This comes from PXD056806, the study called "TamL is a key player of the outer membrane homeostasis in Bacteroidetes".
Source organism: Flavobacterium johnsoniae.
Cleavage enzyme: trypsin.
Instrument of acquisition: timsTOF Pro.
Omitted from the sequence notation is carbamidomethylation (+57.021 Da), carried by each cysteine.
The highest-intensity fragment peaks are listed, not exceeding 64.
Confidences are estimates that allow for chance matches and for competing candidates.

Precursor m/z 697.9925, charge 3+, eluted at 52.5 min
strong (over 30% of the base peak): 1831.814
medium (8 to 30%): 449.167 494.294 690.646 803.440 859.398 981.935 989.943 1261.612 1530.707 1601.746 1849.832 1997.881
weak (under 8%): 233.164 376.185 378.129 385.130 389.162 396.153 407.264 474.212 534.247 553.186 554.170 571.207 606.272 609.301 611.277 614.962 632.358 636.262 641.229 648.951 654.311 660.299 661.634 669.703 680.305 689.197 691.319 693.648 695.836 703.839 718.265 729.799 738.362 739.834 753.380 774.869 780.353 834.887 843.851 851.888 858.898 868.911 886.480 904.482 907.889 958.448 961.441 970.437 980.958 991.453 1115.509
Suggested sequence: IFDDAGT(-h2o)ENQDTTAHSFLK, probability 0.45 or IFDD(-h2o)AGTENQDTTAHSFLK, probability 0.35
The doubt is over which residue is modified.
Precursor neutral mass: 2090.956 Da
Peak labels, assuming the first: 233.164 -> a2+; 376.185 -> b3+; 378.129 -> FDD internal; 407.264 -> y3+; 449.167 -> FDDA internal; 494.294 -> y4+; 611.277 -> y17+++; 660.299 -> y18+++; 695.836 -> y12++; 803.440 -> y7+; 858.898 -> y16++; 859.398 -> y16++ isotope; 886.480 -> y8-H2O+; 904.482 -> y8+; 907.889 -> b17-H2O++; 989.943 -> y18++; 1261.612 -> y11+; 1530.707 -> y14+; 1601.746 -> y15+; 1831.814 -> y17+